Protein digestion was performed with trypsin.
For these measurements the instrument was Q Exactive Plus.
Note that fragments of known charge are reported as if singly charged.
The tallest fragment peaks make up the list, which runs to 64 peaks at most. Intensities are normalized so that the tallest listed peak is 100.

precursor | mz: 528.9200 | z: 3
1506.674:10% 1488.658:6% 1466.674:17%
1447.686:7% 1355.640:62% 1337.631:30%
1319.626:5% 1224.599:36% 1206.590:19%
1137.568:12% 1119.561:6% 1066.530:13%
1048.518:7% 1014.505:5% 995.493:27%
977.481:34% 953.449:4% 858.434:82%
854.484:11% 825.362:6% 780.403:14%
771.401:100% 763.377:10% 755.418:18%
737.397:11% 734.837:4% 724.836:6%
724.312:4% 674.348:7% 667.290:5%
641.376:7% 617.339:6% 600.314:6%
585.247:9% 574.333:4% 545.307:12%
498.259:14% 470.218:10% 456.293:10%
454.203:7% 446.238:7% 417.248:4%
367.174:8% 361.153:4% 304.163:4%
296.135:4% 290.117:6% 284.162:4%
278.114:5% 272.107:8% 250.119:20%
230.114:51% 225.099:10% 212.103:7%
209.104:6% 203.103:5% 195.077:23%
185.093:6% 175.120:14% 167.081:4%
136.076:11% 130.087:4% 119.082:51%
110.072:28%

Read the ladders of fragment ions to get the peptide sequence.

At charge 3+, a precursor m/z of 528.9200 gives a neutral mass of 1583.738 Da.

The y series is read from the C-terminus and starts from water plus a proton (19.018):
y1 175.120: +156.102 = R
y2 304.163: +129.043 = E
y3 417.248: +113.085 = L/I
y4 545.307: +128.059 = Q
y5 674.348: +129.041 = E
y6 771.401: +97.053 = P
y7 858.434: +87.033 = S
y8 995.493: +137.059 = H
y9 1066.530: +71.037 = A
y10 1137.568: +71.038 = A
y11 1224.599: +87.031 = S
y12 1355.640: +131.041 = M
The whole peptide (MH+) lies 229.11 above the last y ion, matching possibly Q + T (order not shown)

Reading from the N-terminal end, the b series starts at a proton (1.007):
b2 230.114: +229.107 = possibly Q + T (order not shown)
b3 361.153: +131.039 = M

So far the sequence reads <229.107>MSAAHSPEQLER, with masses in place of the unread parts. I and L are not distinguished.

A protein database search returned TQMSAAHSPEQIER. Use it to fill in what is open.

The gap of 229.107 is TQ, calculated 229.106.
Calculated mass 1583.736 Da; observed 1583.738 Da.

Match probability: 99%
Annotation:
y1 175.120
y2 304.163
y3 417.248
y4 545.307
y5 674.348
y6 771.401
y7 858.434
y8 995.493
y9 1066.530
y10 1137.568
y11 1224.599
y12 1355.640
b2 230.114
b3 361.153
y8-H2O 977.481
y9-H2O 1048.518
y10-H2O 1119.561
y11-H2O 1206.590
y12-H2O 1337.631
y13-NH3 1466.674
b2-H2O 212.103
internal SP-H2O 167.081
internal SP 185.093
internal AH 209.104
internal HS 225.099
internal MSA-H2O 272.107
internal MSA 290.117
internal AHS 296.135
internal SAAH 367.174
Imm-H 110.072